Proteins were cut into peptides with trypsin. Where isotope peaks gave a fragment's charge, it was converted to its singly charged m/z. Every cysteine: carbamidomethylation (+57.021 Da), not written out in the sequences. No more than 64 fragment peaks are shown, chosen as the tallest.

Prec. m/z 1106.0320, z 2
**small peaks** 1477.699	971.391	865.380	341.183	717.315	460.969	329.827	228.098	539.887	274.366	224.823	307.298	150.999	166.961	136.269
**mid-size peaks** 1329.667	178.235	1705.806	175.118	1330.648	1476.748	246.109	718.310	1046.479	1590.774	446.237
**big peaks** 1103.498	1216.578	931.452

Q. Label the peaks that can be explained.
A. {"175.118": "y1+ +R", "446.237": "y4+ +AAE", "931.452": "y8+", "1046.479": "y9+ +D", "1103.498": "y10+ +G", "1216.578": "y11+ +I", "1329.667": "y12+ +L", "1476.748": "y13+ +F", "1590.774": "y14+ +N", "1705.806": "y15+ +D", "246.109": "b3+ +SGT", "228.098": "b3-H2O+", "341.183": "b4-H2O+", "717.315": "b7-H2O+", "718.310": "b7-NH3+", "865.380": "b8-NH3+"}

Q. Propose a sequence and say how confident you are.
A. SGTIFDNFLIGDNIEEAAER 0.99

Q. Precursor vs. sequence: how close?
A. Computed m/z 1106.0318, giving +0.1 ppm error.

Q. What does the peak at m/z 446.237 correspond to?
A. Peak at m/z 446.237, assigned y4+: the last 4 residues (AAER), charge 1+.